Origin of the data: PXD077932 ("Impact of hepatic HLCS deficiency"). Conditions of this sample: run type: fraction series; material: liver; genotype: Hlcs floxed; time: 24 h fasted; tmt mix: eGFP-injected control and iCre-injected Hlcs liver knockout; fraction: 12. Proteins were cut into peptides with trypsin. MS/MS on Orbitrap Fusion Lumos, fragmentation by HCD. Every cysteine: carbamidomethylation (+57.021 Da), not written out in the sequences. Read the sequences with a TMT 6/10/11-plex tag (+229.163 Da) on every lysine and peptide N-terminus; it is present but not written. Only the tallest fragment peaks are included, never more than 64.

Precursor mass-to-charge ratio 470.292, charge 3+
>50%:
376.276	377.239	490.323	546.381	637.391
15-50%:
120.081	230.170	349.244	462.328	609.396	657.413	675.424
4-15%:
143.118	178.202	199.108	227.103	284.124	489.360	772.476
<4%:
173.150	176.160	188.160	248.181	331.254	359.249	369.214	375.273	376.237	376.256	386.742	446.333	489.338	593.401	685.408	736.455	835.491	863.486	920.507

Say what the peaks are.
y1 +K (376.276); y2 +I (489.360); y3 +G (546.381); y4 +E (675.424); y5 +P (772.476); y5++ (386.742); b1 +F (377.239); b2 +L (490.323); b3 +F (637.391); b5 +PE (863.486); b6 +G (920.507); y1-NH3 (359.249); y4-H2O (657.413); a1 (349.244); a2 (462.328); a3 (609.396); a5 (835.491); int(PE-CO) (199.108); int(PE) (227.103); int(PEG) (284.124); imm F (120.081); cleaved tag (230.170)

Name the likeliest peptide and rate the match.
FLFPEGIK (firm)

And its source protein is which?
Cytosolic 10-formyltetrahydrofolate dehydrogenase (Aldh1l1, Q8R0Y6), residues 167 to 174; the same sequence is also encoded elsewhere (other genes: 1).

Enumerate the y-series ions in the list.
y1, y2, y3, y4 and y5.